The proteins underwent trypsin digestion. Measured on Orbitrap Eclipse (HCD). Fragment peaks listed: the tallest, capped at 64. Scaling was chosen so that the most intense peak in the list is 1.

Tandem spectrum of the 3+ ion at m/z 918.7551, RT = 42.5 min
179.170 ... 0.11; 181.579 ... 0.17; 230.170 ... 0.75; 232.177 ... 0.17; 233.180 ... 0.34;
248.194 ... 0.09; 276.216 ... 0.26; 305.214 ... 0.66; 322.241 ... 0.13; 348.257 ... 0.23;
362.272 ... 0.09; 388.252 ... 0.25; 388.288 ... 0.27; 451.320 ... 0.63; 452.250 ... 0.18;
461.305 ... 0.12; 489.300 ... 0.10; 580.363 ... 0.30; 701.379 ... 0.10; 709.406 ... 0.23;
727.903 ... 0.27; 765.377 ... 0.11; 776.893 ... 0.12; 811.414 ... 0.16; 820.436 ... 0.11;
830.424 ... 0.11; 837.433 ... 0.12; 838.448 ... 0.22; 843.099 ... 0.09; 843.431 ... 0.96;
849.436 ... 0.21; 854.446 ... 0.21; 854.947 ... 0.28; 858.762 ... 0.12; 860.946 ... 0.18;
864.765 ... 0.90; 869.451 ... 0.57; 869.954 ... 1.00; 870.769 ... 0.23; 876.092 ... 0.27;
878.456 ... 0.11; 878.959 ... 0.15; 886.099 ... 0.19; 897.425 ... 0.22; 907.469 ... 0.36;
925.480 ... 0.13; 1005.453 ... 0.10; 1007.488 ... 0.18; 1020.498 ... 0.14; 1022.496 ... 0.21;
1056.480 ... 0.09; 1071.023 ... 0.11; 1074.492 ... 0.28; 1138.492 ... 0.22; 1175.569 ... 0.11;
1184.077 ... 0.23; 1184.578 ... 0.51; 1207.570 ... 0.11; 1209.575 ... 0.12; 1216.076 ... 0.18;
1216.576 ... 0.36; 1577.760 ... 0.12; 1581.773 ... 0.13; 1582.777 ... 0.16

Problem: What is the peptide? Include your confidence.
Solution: [TMTpro]-M[Oxidation]TM[Oxidation]EEEDK[TMTpro]DS[Phospho]EEEK[TMTpro] (confidence 0.99)

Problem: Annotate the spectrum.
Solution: y1 451.320 | y2 580.363 | y3 709.406 | y4 838.448 | y5 1005.453 | y7++ 776.893 | b1 452.250 | y4-H2O 820.436 | y5-H3PO4 907.469 | y6-H3PO4 1022.496 | y7-H3PO4++ 727.903 | b2-CH4SO 489.300 | b4-CH4SO 765.377 | b7-CH4SO 1138.492 | prec-H3PO4+++ 886.099 | prec-CH4SO+++ 897.425 | cleaved tag 305.214

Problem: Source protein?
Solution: Ubiquitin carboxyl-terminal hydrolase 16 (Usp16, Q99LG0), residues 405 to 418.